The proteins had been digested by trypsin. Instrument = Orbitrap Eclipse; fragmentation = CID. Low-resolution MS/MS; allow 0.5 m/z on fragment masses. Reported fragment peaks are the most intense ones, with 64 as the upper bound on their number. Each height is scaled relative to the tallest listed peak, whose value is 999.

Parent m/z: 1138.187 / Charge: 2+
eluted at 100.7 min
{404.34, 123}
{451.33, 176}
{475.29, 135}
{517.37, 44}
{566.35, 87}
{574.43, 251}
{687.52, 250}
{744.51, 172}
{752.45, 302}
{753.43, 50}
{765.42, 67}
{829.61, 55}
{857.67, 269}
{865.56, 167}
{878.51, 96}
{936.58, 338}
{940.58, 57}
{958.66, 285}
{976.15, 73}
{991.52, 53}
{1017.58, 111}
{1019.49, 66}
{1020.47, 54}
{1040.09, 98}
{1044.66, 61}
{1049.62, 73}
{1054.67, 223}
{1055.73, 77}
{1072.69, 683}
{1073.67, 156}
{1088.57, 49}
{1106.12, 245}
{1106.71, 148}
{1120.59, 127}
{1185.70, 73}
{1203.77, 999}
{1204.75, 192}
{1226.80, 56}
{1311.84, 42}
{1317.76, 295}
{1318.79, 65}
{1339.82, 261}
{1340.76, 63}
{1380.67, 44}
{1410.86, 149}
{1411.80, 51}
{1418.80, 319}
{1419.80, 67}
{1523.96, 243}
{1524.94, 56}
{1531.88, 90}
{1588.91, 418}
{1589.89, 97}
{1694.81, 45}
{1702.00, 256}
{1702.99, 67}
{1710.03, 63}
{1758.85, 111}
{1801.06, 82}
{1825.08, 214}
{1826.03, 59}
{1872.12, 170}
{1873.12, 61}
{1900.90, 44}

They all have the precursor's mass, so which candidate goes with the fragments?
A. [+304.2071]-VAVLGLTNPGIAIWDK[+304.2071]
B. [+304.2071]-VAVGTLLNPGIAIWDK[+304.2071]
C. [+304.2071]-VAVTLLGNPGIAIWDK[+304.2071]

Option A. Totals of matched b and y ions: 29 for A, 23 for B and 25 for C.

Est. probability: 99%
Peak assignments: 404.34: b1 | 451.33: y1 | 475.29: b2 | 566.35: y2 | 574.43: b3 | 687.52: b4 | 744.51: b5 | 752.45: y3 | 753.43: y3 iso1 | 829.61: a6 | 857.67: b6 | 865.56: y4 | 936.58: y5 | 940.58: b7-H2O | 958.66: b7 | 1044.66: a8 | 1049.62: y6 | 1054.67: b8-H2O | 1072.69: b8 | 1073.67: b8 iso1 | 1088.57: y7-H2O | 1106.71: y7 | 1185.70: y8-H2O | 1203.77: y8 | 1204.75: y8 iso1 | 1226.80: b10 | 1311.84: a11 | 1317.76: y9 | 1318.79: y9 iso1 | 1339.82: b11 | 1340.76: b11 iso1 | 1410.86: b12 | 1411.80: b12 iso1 | 1418.80: y10 | 1419.80: y10 iso1 | 1523.96: b13 | 1524.94: b13 iso1 | 1531.88: y11 | 1588.91: y12 | 1589.89: y12 iso1 | 1702.00: y13 | 1702.99: y13 iso1 | 1710.03: b14 | 1801.06: y14 | 1825.08: b15 | 1826.03: b15 iso1 | 1872.12: y15 | 1873.12: y15 iso1